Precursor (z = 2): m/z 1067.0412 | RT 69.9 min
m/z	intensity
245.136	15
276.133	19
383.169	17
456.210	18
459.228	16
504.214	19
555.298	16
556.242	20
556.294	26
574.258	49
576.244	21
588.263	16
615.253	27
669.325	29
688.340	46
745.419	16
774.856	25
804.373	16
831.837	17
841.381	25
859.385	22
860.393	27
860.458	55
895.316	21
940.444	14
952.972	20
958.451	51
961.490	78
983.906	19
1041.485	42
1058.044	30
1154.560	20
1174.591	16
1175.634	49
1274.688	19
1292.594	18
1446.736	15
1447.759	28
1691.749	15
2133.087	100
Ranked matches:
1) MLVDDIGDVTITN[+0.9840]DGATILR | good
Chemical formula: C90H153N23O34S
Calculated mass: 2132.0671 Da
Precursor mass error: +0.3 ppm
Intensity explained: 51%
Backbone bonds with an ion: 9 of 19
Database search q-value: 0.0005
Order taken from the database: M1-L2, V3-D4, G7-D8, T10-I11, D14-R20
Marked peaks: 245.136: b2 | 459.228: b4 | 556.242: b5-H2O | 574.258: b5 | 669.325: b6-H2O | 745.419: y7 | 841.381: b8-H2O | 859.385: b8 | 860.458: y8 | 940.444: b9-H2O | 958.451: b9 | 961.490: y9 | 1041.485: b10-H2O | 1058.044: parent-H2O++ | 1154.560: b11-H2O | 1175.634: y11 | 1274.688: y12 | 1446.736: y14

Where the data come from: Source organism: Arabidopsis thaliana. Sample conditions: material: flower buds; genotype: pPCNA1-PCNA1-TagRFP expressing; treatment: pull-down with RFP-Trap; extract: formaldehyde cross-linked RFP-Trap immunoprecipitate. Proteins were subjected to digestion with trypsin. Spectra from timsTOF Pro 2.